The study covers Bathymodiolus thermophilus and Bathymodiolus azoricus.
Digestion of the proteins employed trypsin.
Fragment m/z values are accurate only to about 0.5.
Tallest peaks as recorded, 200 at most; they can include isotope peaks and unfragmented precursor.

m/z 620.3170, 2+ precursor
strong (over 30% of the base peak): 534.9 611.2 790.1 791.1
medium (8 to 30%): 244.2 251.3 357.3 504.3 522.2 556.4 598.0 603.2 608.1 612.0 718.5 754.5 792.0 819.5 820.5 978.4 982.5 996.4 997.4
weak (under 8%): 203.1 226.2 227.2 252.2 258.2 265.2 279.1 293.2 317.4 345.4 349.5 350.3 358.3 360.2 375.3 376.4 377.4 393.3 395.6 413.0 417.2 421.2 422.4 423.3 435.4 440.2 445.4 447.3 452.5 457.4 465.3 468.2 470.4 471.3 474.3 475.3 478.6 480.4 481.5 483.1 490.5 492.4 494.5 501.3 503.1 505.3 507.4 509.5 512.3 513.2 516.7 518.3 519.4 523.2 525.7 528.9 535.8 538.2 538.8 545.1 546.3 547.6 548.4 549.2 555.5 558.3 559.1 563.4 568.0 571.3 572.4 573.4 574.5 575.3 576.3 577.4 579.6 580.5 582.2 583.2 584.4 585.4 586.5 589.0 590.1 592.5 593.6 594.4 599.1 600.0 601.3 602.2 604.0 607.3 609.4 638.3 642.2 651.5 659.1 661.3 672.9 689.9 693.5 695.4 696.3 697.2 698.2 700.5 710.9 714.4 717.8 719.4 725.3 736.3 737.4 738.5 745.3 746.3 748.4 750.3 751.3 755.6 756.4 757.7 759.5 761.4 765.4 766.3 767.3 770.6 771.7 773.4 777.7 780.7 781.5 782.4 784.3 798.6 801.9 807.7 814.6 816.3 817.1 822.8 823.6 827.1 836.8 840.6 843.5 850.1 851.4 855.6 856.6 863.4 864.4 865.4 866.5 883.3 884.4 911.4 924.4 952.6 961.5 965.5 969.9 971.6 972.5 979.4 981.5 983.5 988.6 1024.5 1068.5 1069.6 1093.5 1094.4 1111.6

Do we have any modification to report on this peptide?
The answer is no.

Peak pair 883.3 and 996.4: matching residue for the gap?
Gap: 113.1 | Match: leucine or isoleucine (L/I) | Residue mass: 113.1

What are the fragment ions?
226.2 y2-H2O; 244.2 y2; 258.2 b3; 357.3 y3; 358.3 y3 13C; 421.2 b4; 422.4 b4 13C; 504.3 y4; 505.3 y4 13C; 522.2 b5; 523.2 b5 13C; 556.4 y9^2; 601.3 y5-H2O; 611.2 precursor-H2O^2; 718.5 y6; 719.4 y6 13C; 736.3 b7; 737.4 b7 13C; 819.5 y7; 820.5 y7 13C; 865.4 b8-H2O; 866.5 b8-H2O 13C; 883.3 b8; 884.4 b8 13C; 978.4 b9-H2O; 979.4 b9-H2O 13C; 982.5 y8; 983.5 y8 13C; 996.4 b9; 997.4 b9 13C; 1093.5 b10; 1094.4 b10 13C; 1111.6 y9

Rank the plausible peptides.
{"GAEYTVDFLPK": 0.99}

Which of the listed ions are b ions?
b3, b4, b5, b7, b8, b9 and b10.

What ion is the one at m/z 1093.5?
The peak at m/z 1093.5 is b10: the first 10 residues (GAEYTVDFLP), charge 1+.

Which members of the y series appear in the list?
y2, y3, y4, y6, y7, y8 and y9.